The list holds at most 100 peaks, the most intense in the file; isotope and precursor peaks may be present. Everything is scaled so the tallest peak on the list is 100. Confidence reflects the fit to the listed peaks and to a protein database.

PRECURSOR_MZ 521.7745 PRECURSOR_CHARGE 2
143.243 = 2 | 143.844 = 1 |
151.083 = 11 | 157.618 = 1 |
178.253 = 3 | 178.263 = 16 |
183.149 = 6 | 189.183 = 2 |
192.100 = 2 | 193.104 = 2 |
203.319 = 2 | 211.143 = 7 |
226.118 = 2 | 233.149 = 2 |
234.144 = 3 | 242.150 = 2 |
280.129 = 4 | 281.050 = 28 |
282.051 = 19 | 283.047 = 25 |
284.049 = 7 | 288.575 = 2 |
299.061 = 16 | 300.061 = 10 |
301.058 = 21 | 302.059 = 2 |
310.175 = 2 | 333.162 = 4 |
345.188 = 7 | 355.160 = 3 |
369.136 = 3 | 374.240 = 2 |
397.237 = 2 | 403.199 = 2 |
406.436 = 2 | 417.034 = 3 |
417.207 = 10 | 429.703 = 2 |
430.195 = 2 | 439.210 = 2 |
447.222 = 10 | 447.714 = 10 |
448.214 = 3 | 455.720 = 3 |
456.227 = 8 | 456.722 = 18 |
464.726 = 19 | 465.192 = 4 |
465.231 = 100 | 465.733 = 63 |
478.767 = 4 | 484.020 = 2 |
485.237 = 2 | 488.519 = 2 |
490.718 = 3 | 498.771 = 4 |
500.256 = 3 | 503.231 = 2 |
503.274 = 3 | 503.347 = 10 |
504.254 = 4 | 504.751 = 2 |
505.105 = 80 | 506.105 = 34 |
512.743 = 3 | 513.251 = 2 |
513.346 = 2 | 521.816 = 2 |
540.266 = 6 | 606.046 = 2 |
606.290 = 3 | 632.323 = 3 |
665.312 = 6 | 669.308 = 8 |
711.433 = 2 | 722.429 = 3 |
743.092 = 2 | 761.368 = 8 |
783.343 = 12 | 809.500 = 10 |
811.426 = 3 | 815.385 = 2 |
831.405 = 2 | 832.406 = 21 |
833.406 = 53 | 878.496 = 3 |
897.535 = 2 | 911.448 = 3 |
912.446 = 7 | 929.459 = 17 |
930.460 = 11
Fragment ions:
  374.24 y3
  632.32 y5
  761.37 y6
  832.41 y7
  929.46 y8
  465.23 y8++
  211.14 b2
  540.27 b5
  669.31 b6
  783.34 b7
  911.45 b8
  456.23 b8++
  815.39 y7-NH3
  456.72 y8-NH3++
  447.22 b8-H2O++
  447.71 b8-NH3++
  183.15 a2
  448.21 b8-NH3++ 13C
  465.73 y8++ 13C
  930.46 y8 13C
Interpretation: IPAEEENKL
Certainty: 99%
Molecular formula: C45H75N11O17
Calculated mass: 1041.5342 Da
Precursor error: +0.2 ppm
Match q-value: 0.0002
Protein's organism: Homo sapiens
Measured neutral mass: 1041.534 Da

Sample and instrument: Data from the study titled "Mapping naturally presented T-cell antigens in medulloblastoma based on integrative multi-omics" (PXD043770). Organism(s): Homo sapiens. Sample details: material: brain tumor tissue; clinical group: medulloblastoma; extract: HLA class I immunoprecipitation (W6/32). Protease: none. The mass spectrometer used was Orbitrap Fusion Lumos, with CID as the fragmentation method.